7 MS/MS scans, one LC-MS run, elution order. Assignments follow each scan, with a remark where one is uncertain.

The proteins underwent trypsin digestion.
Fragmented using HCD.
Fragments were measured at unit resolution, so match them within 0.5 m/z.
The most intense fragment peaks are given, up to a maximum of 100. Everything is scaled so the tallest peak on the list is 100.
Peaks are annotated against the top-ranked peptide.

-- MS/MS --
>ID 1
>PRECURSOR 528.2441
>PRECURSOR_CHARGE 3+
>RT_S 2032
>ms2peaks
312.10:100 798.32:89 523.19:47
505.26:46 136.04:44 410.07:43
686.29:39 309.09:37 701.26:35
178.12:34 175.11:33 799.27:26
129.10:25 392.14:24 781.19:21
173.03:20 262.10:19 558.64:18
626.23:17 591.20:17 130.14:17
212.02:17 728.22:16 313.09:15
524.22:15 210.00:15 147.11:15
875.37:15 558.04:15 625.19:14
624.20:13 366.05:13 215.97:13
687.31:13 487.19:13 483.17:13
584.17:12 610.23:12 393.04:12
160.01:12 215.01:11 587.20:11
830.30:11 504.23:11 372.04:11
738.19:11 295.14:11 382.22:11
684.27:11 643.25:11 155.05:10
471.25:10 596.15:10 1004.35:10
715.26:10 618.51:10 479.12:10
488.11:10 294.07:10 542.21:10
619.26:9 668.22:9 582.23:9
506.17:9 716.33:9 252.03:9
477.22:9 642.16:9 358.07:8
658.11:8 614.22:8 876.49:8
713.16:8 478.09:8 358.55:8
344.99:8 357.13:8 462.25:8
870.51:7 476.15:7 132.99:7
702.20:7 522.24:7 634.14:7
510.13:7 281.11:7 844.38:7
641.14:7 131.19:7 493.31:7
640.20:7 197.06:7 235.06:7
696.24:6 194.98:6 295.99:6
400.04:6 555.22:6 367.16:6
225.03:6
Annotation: nothing assigned
Match: no peptide assigned

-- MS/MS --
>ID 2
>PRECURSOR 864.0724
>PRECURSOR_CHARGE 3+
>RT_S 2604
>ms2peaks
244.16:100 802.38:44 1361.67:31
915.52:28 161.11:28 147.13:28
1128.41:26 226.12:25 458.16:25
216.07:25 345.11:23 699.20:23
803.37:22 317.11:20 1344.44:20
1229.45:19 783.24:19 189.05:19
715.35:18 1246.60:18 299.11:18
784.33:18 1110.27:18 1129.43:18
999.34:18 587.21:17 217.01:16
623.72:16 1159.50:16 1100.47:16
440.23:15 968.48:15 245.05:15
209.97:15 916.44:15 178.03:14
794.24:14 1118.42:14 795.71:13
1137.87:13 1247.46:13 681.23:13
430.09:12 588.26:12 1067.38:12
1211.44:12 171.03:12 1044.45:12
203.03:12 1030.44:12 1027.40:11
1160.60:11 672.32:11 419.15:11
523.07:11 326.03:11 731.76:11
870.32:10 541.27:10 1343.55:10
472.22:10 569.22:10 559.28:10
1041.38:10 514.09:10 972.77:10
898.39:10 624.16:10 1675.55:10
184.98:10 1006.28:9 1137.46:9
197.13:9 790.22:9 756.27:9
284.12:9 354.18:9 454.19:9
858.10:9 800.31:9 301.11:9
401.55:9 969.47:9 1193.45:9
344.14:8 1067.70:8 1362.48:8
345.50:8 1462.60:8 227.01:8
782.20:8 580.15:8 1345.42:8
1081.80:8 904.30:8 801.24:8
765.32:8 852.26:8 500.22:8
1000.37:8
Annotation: y1 +K = 147.13, y2 +P = 244.16, y3 +T = 345.11, y4 +L = 458.16, y5 +E = 587.21, y6 +K = 715.35, y7 +S = 802.38, y8 +L = 915.52, y9 +E = 1044.45, y10 +D = 1159.50, y11 +S = 1246.60, y11++ = 623.72, y12 +N(+0.98) = 1361.67, y12++ = 681.23, y13 +T = 1462.60, y13++ = 731.76, y16++ +SEE = 904.30, y18++ +DH = 1030.44, y20++ +LT = 1137.46, b2 +TS = 189.05, b3 +Q = 317.11, b4 +L = 430.09, b8 = 870.32, b9 +E = 999.34, b9++ = 500.22, b10 +E = 1128.41, b11 +T = 1229.45, b12 +N(+0.98) = 1344.44, b15 +SDE = 1675.55, b19++ = 1067.38, y2-H2O = 226.12, y4-H2O = 440.23, y5-H2O = 569.22, b2-H2O = 171.03, b3-H2O = 299.11, b11-H2O = 1211.44, a2 = 161.11, b7 or b21+++ = 783.24, precursor-H2O+++ = 858.10, y7 isotope = 803.37, y8 isotope = 916.44, b9 isotope = 1000.37, b10 isotope = 1129.43, y10 isotope = 1160.60, y11 isotope = 1247.46, b12 isotope = 1345.42, y12 isotope = 1362.48
Match: TSQLTDHSEETN(+0.98)SDELSKELTPK - 0.90
Bond coverage: 20 of 22; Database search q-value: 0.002; Order not fixed by the main ion series: T1-S2, D6-H7

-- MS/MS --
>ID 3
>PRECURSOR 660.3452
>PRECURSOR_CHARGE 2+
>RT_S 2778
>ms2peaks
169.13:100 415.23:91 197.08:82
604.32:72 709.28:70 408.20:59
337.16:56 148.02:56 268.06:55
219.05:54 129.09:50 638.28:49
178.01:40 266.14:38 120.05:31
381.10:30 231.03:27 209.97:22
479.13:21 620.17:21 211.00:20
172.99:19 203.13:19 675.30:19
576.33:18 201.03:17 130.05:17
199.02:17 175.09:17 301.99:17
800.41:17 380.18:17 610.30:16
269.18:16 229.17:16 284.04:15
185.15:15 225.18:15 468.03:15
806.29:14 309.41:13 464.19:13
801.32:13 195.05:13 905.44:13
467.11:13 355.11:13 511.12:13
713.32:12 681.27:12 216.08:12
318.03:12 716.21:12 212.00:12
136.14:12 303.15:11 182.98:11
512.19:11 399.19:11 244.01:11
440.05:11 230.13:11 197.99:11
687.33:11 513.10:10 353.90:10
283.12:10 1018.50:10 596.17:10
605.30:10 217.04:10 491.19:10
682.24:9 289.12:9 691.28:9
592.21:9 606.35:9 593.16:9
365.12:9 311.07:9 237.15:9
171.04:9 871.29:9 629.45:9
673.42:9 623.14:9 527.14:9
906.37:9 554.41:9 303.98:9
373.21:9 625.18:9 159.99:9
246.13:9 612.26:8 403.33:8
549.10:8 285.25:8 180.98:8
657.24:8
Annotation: y1 +E = 148.02, y2 +A = 219.05, y3 +V = 318.03, y4 +P = 415.23, y11 = 1018.50, b2 +TE = 231.03, b4 +AP = 399.19, b7 +PAA = 638.28, b8 +A = 709.28, b9 +P = 806.29, b10 +V = 905.44, y2-H2O = 201.03, b3-H2O = 284.04, b4-H2O = 381.10, b8-H2O = 691.28, a2 = 203.13, b10 isotope = 906.37
Match: TEAPPAAAPVPVAE - 0.99
Bond coverage: 10 of 13; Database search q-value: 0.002; Order not fixed by the main ion series: T1-E2, P5-A7

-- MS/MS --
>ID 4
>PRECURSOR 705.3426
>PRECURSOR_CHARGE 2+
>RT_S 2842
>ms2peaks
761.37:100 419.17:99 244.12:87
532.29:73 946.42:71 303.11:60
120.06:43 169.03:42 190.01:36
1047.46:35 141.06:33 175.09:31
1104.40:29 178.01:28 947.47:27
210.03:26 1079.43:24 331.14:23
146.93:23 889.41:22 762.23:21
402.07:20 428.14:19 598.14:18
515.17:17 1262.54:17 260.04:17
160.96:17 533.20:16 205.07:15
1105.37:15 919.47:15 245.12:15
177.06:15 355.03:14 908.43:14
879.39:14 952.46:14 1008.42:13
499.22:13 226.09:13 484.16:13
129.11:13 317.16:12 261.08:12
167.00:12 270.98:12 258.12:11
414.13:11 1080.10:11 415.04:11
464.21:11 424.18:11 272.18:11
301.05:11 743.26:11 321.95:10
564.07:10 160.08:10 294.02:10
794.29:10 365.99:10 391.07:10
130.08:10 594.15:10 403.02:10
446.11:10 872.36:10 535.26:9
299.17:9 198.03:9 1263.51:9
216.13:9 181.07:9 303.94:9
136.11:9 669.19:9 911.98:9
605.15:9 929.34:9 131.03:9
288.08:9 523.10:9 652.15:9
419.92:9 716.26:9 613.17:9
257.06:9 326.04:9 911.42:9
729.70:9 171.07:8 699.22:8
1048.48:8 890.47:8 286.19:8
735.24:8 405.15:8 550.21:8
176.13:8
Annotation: y1 +R = 175.09, y3 +PF = 419.17, y4 +I = 532.29, y7 +GGD = 761.37, y8 +Q = 889.41, y9 +G = 946.42, y10 +T = 1047.46, y11 +G = 1104.40, y13 +GT = 1262.54, b2 +FG = 205.07, b5 +TGT = 464.21, y8-NH3 = 872.36, b3-H2O = 288.08, b5-H2O = 446.11, a2 = 177.06, y4 isotope = 533.20, y7 isotope = 762.23, y8 isotope = 890.47, y9 isotope = 947.47, y10 isotope = 1048.48, y11 isotope = 1105.37, y13 isotope = 1263.51
Match: FGTGTGQGGDIPFR - 0.99
Bond coverage: 10 of 13; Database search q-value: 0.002; Order not fixed by the main ion series: G8-D10, P12-F13

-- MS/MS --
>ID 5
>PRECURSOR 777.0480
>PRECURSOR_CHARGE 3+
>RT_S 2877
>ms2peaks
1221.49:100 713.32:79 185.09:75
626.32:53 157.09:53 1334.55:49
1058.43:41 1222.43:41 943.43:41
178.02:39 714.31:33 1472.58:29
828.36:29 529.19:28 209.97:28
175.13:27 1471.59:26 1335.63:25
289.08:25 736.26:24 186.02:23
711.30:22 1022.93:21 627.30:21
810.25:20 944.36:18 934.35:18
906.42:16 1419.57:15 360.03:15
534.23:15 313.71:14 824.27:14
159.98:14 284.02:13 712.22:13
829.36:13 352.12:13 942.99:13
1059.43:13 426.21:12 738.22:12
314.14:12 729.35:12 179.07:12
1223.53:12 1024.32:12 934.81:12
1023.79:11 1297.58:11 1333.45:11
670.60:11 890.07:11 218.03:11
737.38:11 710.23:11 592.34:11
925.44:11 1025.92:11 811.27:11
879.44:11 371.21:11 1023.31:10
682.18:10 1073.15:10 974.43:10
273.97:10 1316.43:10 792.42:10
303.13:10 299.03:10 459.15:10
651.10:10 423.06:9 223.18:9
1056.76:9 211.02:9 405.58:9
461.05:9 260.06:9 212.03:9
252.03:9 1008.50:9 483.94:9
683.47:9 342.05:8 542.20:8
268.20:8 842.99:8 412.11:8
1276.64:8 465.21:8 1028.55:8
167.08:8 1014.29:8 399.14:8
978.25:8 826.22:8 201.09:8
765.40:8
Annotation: y1 +R = 175.13, y4 +PKE = 529.19, y5 +P = 626.32, y6 +S = 713.32, y7 +D = 828.36, y8 +D = 943.43, y9 +D = 1058.43, y10 +Y = 1221.49, y11 +I = 1334.55, y12 +H = 1471.59, y12++ = 736.26, y16++ = 942.99, y17++ +C(+57.02) = 1022.93, b2 +AL = 185.09, y8-H2O = 925.44, b2-H2O = 167.08, b4-H2O = 426.21, a2 or y1-H2O = 157.09, y5 isotope = 627.30, y6 isotope = 714.31, y7 isotope = 829.36, y8 isotope = 944.36, y9 isotope = 1059.43, y10 isotope = 1222.43, y11 isotope = 1335.63, y12 isotope = 1472.58
Match: ALVC(+57.02)QATLHIYDDDSPPKER isolated at M+1 - 0.99
Bond coverage: 13 of 19; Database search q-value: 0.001; Order not fixed by the main ion series: A1-L2, Q5-L8, P17-E19

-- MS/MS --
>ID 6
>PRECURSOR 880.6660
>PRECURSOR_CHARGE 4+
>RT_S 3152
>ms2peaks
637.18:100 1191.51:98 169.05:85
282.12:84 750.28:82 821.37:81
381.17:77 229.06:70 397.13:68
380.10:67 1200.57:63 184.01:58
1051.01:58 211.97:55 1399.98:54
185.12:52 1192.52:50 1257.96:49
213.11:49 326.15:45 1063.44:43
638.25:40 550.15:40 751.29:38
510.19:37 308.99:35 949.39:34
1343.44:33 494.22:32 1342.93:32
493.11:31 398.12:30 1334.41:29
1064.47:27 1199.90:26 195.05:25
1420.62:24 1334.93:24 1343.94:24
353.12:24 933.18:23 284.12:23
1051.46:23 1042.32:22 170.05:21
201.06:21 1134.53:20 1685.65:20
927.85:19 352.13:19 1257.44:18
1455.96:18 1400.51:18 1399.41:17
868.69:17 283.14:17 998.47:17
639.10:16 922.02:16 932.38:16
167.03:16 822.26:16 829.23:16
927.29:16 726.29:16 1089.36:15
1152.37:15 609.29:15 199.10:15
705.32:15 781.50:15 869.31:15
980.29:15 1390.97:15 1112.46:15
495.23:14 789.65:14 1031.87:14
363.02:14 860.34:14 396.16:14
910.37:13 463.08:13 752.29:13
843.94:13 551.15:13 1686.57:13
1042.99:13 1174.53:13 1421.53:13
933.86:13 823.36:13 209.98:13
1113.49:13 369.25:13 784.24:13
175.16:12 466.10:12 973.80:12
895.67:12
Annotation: y1 +R = 175.16, y3 +C(+57.02)Q = 463.08, y4 +S = 550.15, y5 +S = 637.18, y6 +L = 750.28, y7 +A = 821.37, y8 +Q = 949.39, y9 +N = 1063.44, y10 +A = 1134.53, y11 +G = 1191.51, y13 +ND = 1420.62, y15 +HQ = 1685.65, y20+++ = 781.50, y21++ +G = 1199.90, y22++ +N(+0.98) = 1257.96, y24++ +GN = 1343.44, y24+++ = 895.67, y25++ +I = 1399.98, b2 +NN = 229.06, b3 +P = 326.15, b4 +A = 397.13, b5 +I = 510.19, b6 +V = 609.29, b16++ = 860.34, y8-NH3 = 932.38, b2-NH3 = 211.97, b4-NH3 = 380.10, b7-NH3 = 705.32, a2 = 201.06, y18++ or b19++ = 1051.01, y4 isotope = 551.15, y5 isotope = 638.25, y6 isotope = 751.29, y7 isotope = 822.26, y9 isotope = 1064.47, y11 isotope = 1192.52, y13 isotope = 1421.53, y15 isotope = 1686.57
Match: NNPAIVIIGNN(+0.98)GQIHYDHQNDGANQALSSC(+57.02)QR - 0.35 / NNPAIVIIGNNGQIHYDHQN(+0.98)DGANQALSSC(+57.02)QR - 0.25 / NNPAIVIIGNNGQIHYDHQ(+0.98)NDGANQALSSC(+57.02)QR - 0.20 / NNPAIVIIGNNGQIHYDHQNDGAN(+0.98)QALSSC(+57.02)QR - 0.05
Localization is not certain.

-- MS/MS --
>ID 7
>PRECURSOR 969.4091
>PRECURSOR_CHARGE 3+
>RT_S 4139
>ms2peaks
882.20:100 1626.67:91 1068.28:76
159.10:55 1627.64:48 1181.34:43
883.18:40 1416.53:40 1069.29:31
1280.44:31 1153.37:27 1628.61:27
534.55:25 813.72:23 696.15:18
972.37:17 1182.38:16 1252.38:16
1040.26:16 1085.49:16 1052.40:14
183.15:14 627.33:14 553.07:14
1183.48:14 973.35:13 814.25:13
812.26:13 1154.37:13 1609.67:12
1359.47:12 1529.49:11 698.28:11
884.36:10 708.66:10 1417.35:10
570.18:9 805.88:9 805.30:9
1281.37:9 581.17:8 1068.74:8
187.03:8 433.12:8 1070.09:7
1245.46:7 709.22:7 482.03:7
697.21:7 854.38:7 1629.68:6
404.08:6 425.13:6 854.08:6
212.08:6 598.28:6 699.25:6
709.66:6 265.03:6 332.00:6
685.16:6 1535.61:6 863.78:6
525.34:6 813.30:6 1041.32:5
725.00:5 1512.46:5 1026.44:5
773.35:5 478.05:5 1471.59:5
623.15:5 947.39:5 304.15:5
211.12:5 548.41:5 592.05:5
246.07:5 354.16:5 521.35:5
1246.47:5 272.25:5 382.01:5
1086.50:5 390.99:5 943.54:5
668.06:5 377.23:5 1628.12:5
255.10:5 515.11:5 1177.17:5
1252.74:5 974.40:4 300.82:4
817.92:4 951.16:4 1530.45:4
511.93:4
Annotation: y2 +ER = 304.15, y3 +E = 433.12, y4 +H = 570.18, y5 +G = 627.33, y6 +A = 698.28, y7 +N = 812.26, y8 +C(+57.02) = 972.37, y9 +L = 1085.49, y10 +C(+57.02) = 1245.46, y11 +N = 1359.47, y12 +G = 1416.53, y12++ = 708.66, y13 +I = 1529.49, y14 +P = 1626.67, y14++ = 813.72, b6 = 696.15, b8 +GE = 882.20, b9 +W = 1068.28, b10 +L = 1181.34, b11 +V = 1280.44, y14-NH3 = 1609.67, b5-H2O = 581.17, a9 = 1040.26, a10 = 1153.37, a11 = 1252.38, y14-NH3++ or y14-H2O++ = 805.30, W immonium = 159.10, b6 isotope = 697.21, y6 isotope = 699.25, y7 isotope = 813.30, b8 isotope = 883.18, y9 isotope = 1086.50, b10 isotope = 1182.38, y10 isotope = 1246.47, b11 isotope = 1281.37, y12 isotope = 1417.35, y13 isotope = 1530.45, y14 isotope = 1627.64
Match: M(+15.99)YC(+57.02)GAD(-18.01)GEWLVPIGNC(+57.02)LC(+57.02)NAGHEER - 0.75 / M(+15.99)YC(+57.02)GADGE(-18.01)WLVPIGNC(+57.02)LC(+57.02)NAGHEER - 0.10
Localization is not certain.